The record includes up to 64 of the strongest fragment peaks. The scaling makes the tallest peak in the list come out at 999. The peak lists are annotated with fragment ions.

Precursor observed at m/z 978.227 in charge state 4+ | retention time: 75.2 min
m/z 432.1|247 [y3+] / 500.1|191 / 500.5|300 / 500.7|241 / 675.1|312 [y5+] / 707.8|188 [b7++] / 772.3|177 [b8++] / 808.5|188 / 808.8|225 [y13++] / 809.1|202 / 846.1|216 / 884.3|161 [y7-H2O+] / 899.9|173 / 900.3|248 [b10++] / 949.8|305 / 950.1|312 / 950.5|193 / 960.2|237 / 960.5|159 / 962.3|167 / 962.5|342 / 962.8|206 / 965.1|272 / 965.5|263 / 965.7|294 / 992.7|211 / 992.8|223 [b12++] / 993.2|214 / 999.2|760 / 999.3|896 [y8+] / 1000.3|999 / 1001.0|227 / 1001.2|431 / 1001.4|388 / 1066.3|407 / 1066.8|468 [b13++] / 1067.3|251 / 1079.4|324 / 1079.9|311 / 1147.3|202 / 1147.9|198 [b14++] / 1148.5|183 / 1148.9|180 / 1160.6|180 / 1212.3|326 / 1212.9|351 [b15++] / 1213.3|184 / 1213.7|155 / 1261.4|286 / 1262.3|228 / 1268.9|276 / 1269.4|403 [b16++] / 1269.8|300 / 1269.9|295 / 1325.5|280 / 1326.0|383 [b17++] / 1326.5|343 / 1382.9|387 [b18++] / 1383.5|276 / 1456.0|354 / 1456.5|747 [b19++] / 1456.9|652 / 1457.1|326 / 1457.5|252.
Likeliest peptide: [+304.2071]-ADN[+0.9840]N[+0.9840]FNK[+304.2071]EQQNAFYEILNM[+15.9949]PNLNEEQR
Estimated confidence: 20%
Not ruled out: [+304.2071]-ADN[+0.9840]NFN[+0.9840]K[+304.2071]EQQNAFYEILNM[+15.9949]PNLNEEQR (20%); [+304.2071]-ADNN[+0.9840]FN[+0.9840]K[+304.2071]EQQNAFYEILNM[+15.9949]PNLNEEQR (20%)
Localization is not certain.

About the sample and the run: Derived from Homo sapiens. Sample details: material: pluripotent stem cell chromatin; extract: anti-PCGF3+5 chromatin immunoprecipitation (RIME). Protein digestion was performed with trypsin. Acquisition details: instrument Orbitrap Fusion Lumos, fragmentation CID. Fragments were measured at unit resolution, so match them within 0.5 m/z.